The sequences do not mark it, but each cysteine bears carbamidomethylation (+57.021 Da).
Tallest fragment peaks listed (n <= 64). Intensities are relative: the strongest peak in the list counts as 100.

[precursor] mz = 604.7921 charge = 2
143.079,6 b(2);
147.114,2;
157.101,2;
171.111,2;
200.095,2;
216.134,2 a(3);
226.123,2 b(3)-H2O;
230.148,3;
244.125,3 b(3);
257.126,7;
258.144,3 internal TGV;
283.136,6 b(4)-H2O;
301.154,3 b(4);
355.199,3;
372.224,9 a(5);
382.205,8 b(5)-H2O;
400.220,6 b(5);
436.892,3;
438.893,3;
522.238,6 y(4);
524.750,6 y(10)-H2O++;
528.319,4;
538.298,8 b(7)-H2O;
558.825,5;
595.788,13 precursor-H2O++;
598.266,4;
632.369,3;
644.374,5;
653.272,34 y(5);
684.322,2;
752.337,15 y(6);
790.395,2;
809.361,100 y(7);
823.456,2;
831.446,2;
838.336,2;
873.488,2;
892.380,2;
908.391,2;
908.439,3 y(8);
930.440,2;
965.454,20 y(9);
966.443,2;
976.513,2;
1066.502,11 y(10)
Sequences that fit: {"AATGVGVMMTDR": "confident, 99%"}
Calculated monoisotopic mass: 1207.5689 Da
Precursor mass error: +0.6 ppm
Share of listed intensity explained: 79%
Bond coverage: 7 of 11
Order not shown by the fragments: M9-R12

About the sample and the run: Species: Actinidia chinensis. Recorded for this sample: material: extracellular vesicles from pollen; treatment: germinated pollen; medium: germination medium (10% sucrose, boric acid, calcium nitrate). The peptides come from proteins digested with trypsin. Spectra from TripleTOF 6600.